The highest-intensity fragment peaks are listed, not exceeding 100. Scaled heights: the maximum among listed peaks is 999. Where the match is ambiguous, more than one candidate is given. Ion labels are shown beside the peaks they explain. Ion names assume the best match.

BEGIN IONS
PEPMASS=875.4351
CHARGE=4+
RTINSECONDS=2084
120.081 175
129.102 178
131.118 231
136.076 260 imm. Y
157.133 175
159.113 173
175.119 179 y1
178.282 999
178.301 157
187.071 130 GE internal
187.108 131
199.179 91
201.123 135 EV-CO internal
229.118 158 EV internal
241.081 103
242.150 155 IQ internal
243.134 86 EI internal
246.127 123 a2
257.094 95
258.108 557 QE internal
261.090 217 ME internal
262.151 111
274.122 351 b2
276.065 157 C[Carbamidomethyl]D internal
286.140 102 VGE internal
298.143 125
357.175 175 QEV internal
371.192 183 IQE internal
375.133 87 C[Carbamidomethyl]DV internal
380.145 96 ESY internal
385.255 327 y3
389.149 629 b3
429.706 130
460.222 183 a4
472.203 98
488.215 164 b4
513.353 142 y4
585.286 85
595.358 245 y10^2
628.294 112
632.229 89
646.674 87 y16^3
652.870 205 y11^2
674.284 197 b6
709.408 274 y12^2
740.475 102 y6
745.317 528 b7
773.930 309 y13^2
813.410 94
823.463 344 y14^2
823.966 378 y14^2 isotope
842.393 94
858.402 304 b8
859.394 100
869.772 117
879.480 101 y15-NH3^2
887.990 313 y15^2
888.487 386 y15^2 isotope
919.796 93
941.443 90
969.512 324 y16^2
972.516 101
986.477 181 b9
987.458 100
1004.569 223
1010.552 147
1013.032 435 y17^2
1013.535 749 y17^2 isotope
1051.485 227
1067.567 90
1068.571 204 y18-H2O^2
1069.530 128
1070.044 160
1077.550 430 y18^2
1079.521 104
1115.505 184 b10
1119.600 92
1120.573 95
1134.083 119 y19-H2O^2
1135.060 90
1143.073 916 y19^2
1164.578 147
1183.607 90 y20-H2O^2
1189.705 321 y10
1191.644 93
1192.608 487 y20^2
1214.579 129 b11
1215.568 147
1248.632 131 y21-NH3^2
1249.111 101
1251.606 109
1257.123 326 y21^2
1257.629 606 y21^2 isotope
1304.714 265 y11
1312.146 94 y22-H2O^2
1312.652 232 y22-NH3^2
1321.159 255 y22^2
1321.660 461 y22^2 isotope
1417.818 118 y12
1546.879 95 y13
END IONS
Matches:
1. LC[Carbamidomethyl]DVGEAIQEVMESYEVEIDGKTYQVKPIR, probability 0.99
Theoretical neutral mass: 3497.7058 Da; Precursor mass error: +1.6 ppm; Share of listed intensity explained: 72%; Bond coverage: 22 of 29; Precursor neutral mass: 3497.711 Da; Residues whose order the peaks leave open: L1-C2, G5-E6, G21-Y24, Q25-V26, P28-I29

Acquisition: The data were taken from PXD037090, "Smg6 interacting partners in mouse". The sample comes from Mus musculus. Experimental condition: material: chromatoid body from testis; genotype: Smg6 germ-cell conditional knockout (Ngn3-Cre); extract: DDX4 immunoprecipitation (chromatoid body isolation). The proteins underwent trypsin digestion. Acquisition details: instrument LTQ Orbitrap Elite, fragmentation HCD.